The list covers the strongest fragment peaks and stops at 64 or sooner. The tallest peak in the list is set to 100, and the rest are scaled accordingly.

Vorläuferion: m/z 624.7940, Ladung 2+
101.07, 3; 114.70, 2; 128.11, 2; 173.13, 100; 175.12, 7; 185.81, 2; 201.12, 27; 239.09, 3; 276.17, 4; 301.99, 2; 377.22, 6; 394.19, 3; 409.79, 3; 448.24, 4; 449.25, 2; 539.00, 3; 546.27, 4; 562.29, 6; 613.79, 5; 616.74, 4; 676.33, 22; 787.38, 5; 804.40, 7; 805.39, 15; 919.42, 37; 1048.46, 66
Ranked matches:
- SIEDQNNATTR, 99%
PTMs: none | Molecular formula: C48H81N17O22 | Calculated mass: 1247.5742 Da | Explained intensity: 86% | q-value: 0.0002 | Protein match: Occludin-Related Y (ORY, Q5LJN3) | Protein positions: 350-360 | Neutral mass: 1247.573 Da
Assignments:
y1+: 175.12
y2+: 276.17
y3+: 377.22
y4+: 448.24
y5+: 562.29
y6+: 676.33
y7+: 804.40
y8+: 919.42
y9+: 1048.46
b2+: 201.12
y7-NH3+: 787.38
y7-NH3++: 394.19
a2+: 173.13
Q immonium: 101.07

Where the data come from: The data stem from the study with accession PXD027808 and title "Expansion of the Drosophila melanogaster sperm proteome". Sample origin: Drosophila melanogaster. Recorded for this sample: strain: w1118; material: sperm from seminal vesicles; time: 7 days old; medium: cornmeal medium. Proteolytic enzyme: trypsin. For these measurements the instrument was Q Exactive.